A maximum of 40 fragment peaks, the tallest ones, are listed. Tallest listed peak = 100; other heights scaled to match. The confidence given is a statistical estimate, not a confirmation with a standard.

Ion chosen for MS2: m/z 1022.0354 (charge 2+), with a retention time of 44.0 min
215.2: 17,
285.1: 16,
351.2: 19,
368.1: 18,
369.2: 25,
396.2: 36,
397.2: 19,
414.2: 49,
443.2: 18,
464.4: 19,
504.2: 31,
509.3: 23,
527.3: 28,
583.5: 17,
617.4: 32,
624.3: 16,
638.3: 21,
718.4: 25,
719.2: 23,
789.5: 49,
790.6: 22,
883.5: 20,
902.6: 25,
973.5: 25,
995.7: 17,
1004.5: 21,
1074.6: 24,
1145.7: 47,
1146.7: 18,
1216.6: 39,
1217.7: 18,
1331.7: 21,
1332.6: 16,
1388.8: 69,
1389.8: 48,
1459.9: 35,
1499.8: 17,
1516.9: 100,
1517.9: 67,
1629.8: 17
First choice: EIGNIGAGN[Deamidated]AATALATILDEK
Confidence in the match: probable, 95%
Modified residues: deamidation on N9; Theoretical neutral mass: 2042.0532 Da; Mass error: +1.5 ppm; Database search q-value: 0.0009; Precursor neutral mass: 2042.056 Da; Stretches of unproven order: E1-N4, L18-K21
Ions assigned:
215.2	a2
396.2	b4-H2O
414.2	b4
504.2	y4
509.3	b5-H2O
527.3	b5
617.4	y5
638.3	b7-NH3
718.4	y6
789.5	y7
790.6	y7 isotope
902.6	y8
973.5	y9
1074.6	y10
1145.7	y11
1146.7	y11 isotope
1216.6	y12
1217.7	y12 isotope
1331.7	y13
1332.6	y13 isotope
1388.8	y14
1389.8	y14 isotope
1459.9	y15
1499.8	y16-NH3
1516.9	y16
1517.9	y16 isotope
1629.8	y17

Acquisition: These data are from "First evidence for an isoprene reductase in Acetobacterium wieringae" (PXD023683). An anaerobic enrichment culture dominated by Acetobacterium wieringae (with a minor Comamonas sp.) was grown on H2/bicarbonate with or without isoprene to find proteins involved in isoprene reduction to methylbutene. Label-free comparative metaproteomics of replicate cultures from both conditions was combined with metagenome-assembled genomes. Experimental condition: organism: enrichment culture (Acetobacterium wieringae and Comamonas sp.); material: cells; medium: H2/bicarbonate minimal medium; treatment: no isoprene; time: 10 days. Enzymatic digestion was performed using trypsin. The fragmentation method was HCD, and the measurements were made on Orbitrap Fusion Lumos. Expect fragment mass errors of up to 0.5 m/z.